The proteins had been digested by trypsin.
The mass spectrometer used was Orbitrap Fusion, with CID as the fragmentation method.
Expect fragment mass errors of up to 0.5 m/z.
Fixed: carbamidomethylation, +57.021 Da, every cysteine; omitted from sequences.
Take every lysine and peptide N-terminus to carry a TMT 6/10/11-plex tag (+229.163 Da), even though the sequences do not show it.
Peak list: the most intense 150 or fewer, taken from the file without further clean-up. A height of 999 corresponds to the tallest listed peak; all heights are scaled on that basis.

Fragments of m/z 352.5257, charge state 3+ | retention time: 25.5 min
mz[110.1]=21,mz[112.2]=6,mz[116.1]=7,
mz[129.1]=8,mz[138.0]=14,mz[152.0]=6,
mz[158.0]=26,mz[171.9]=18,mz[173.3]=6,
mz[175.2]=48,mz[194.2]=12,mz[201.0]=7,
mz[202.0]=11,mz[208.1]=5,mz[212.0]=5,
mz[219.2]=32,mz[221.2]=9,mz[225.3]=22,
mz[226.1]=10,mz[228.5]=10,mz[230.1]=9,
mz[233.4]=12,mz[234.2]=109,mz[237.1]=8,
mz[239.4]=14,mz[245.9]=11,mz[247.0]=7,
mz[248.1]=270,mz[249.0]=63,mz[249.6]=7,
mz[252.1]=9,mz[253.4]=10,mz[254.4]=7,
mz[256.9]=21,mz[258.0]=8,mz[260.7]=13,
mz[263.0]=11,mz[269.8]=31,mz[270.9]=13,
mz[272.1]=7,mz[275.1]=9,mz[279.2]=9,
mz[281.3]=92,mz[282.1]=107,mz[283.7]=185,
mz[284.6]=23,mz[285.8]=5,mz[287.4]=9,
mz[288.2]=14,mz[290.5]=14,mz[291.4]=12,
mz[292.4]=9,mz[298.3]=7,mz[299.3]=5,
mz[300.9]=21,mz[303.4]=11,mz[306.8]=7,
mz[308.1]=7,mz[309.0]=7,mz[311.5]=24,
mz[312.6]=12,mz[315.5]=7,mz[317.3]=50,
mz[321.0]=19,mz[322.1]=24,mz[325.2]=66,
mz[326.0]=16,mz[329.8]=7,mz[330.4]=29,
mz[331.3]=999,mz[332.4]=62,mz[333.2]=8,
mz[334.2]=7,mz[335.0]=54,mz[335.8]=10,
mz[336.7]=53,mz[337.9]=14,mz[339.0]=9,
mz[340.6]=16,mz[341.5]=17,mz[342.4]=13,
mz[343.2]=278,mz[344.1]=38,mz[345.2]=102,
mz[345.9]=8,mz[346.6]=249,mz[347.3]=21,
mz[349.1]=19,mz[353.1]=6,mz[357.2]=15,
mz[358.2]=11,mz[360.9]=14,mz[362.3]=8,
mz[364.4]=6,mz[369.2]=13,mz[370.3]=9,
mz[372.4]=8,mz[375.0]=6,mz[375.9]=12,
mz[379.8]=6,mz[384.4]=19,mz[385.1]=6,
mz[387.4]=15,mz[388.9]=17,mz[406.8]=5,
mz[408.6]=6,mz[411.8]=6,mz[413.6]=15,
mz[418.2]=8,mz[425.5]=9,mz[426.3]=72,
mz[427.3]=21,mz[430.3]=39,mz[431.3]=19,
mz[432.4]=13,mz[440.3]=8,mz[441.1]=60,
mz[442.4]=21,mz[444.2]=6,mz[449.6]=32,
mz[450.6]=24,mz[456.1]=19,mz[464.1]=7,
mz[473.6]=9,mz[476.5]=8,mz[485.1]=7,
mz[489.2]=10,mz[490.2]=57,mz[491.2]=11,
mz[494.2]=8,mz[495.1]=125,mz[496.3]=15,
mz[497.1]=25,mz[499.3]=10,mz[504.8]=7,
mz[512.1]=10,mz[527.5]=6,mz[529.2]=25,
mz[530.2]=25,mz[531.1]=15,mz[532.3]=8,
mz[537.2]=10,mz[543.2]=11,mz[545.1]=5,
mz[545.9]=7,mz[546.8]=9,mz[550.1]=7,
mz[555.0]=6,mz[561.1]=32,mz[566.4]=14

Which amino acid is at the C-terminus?
Arginine, i.e. R.

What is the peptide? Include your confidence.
{"QHAM(+15.99)PAR": "very high"}

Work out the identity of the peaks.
{"175.2": "y1", "343.2": "y3", "490.2": "y4", "561.1": "y5", "281.3": "y5(2+)", "495.1": "b2", "248.1": "b2(2+)", "283.7": "b3(2+)", "346.6": "parent-H2O(3+)", "110.1": "Imm-H", "491.2": "y4 13C", "496.3": "b2 13C"}

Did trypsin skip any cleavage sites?
Count: 0.